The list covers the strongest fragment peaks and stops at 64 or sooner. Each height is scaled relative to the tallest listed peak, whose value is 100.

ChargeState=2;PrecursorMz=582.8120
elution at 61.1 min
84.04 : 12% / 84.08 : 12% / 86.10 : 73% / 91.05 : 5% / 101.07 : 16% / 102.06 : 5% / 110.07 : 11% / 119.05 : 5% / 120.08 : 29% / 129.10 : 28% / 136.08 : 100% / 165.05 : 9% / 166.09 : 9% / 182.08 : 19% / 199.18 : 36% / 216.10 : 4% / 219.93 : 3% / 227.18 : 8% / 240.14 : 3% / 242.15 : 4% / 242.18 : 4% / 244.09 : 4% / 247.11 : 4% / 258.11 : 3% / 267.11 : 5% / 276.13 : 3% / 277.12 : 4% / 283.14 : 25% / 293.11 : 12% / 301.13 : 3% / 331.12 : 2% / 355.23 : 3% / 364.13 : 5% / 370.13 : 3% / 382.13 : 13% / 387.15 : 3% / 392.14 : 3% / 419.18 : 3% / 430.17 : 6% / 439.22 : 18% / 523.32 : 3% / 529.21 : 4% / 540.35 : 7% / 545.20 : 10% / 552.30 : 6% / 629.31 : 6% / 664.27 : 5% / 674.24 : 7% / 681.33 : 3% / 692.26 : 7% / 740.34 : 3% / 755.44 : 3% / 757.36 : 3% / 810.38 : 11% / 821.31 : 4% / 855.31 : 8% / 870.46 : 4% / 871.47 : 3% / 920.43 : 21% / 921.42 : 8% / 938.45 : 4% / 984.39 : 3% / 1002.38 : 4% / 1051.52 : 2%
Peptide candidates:
- ILQEEIKEY (prob. 99%)
Modified residues: none
Calculated monoisotopic mass: 1163.6074 Da
Cleavages seen: 7 of 8
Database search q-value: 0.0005
Protein's organism: Homo sapiens
Measured neutral mass: 1163.609 Da
Order not fixed by the main ion series: K7-E8
Assigned peaks: y_1 at 182.08; y_3 at 439.22; y_4 at 552.30; y_5 at 681.33; y_6 at 810.38; y_7 at 938.45; y_8 at 1051.52; b_2 at 227.18; b_3 at 355.23; y_2-H2O at 293.11; y_7-H2O at 920.43; y_7-NH3 at 921.42; a_2 at 199.18; LQ internal at 242.15; IK internal at 242.18; QE internal at 258.11; QEE internal at 387.15; imm. E-H2O at 84.04; imm. K-NH3 at 84.08; imm. L/I at 86.10; imm. Q at 101.07; imm. E at 102.06; imm. Y at 136.08

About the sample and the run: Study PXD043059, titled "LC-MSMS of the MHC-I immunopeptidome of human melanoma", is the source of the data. Organism: Homo sapiens. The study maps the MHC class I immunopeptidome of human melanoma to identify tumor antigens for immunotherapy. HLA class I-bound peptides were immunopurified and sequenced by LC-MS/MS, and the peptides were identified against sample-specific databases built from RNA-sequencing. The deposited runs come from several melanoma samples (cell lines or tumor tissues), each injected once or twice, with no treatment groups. Sample conditions: extract: MHC class I immunoprecipitated peptides. Was there a digestion step? No, the peptides were measured without protease treatment. MS used: orbitrap.